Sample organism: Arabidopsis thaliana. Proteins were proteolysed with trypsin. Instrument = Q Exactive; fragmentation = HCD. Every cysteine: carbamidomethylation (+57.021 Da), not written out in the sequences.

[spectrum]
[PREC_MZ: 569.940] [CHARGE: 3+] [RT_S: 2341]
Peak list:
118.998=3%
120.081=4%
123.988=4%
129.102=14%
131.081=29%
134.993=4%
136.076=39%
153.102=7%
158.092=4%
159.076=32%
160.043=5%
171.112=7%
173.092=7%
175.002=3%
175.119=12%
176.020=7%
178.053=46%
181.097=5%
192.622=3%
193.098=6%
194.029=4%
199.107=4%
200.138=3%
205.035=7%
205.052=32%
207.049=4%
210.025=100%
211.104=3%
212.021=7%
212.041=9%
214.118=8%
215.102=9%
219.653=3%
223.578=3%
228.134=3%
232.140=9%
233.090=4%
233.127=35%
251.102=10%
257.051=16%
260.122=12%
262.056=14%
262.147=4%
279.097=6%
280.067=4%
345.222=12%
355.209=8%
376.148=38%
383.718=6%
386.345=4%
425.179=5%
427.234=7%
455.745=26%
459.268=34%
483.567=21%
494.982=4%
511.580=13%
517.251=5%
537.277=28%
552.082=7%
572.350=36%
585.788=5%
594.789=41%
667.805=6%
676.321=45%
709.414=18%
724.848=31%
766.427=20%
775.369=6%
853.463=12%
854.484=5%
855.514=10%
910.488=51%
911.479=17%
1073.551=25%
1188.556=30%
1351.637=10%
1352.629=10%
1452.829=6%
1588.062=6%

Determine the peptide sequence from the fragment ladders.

Precursor m/z 569.940, charge 3+, neutral mass 1706.798 Da.

y series | from C-terminus | start H2O + H+ (19.018):
y1 175.119: +156.101 = R
y2 232.140: +57.021 = G
y3 345.222: +113.082 = L/I
y4 459.268: +114.046 = N
y5 572.350: +113.082 = L/I
y6 709.414: +137.064 = H
y7 766.427: +57.013 = G
y8 853.463: +87.036 = S
y9 910.488: +57.025 = G
y10 1073.551: +163.063 = Y
y12 1351.637: +278.086 = tentatively D + Y, or M + M(+15.99), order unknown
Mass difference, last y ion to MH+: 356.17 = an unresolved gap

b ions in order from the N-terminus, measured from a proton (1.007):
b2 159.076: +158.069 = tentatively A + S, or G + T, order unknown
b3 260.122: +101.046 = T

From b 260.122, y 1351.637 and the neutral mass: 97.05 = P

Combined: (158.069 Da)TP(278.086 Da)YGSGHLNLGR. These steps give only the mass of each gap. Any L could be I.

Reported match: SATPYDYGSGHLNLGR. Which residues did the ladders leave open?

The gap of 158.069 is SA, calculated 158.069.
The gap of 278.086 is YD, calculated 278.090.
The whole peptide comes to 1706.801 Da, against 1706.798 measured.

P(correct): 99%
Interpreted peaks:
m/z 910.488: y9+
m/z 676.321: y12++
m/z 594.789: y11++
m/z 136.076: imm. Y
m/z 376.148: internal PYD
m/z 572.350: y5+
m/z 459.268: y4+
m/z 159.076: b2+
m/z 724.848: y13++
m/z 131.081: a2+
m/z 537.277: y10++
m/z 455.745: y9++
m/z 1073.551: y10+
m/z 483.567: y13+++
m/z 766.427: y7+
m/z 709.414: y6+
m/z 260.122: b3+
m/z 175.119: y1+
m/z 345.222: y3+
m/z 853.463: y8+
m/z 1352.629: y12+ isotope
m/z 1351.637: y12+
m/z 251.102: internal YD-CO
m/z 232.140: y2+
m/z 355.209: y6++
m/z 427.234: y8++
m/z 171.112: internal LG
m/z 173.092: internal AT
m/z 383.718: y7++
m/z 279.097: internal YD
m/z 667.805: y12-NH3++
m/z 775.369: y14++
m/z 585.788: y11-H2O++
m/z 181.097: internal TP-H2O
m/z 517.251: y14+++
m/z 158.092: y1-NH3+
m/z 199.107: internal TP
m/z 228.134: internal LN
m/z 200.138: internal LN-CO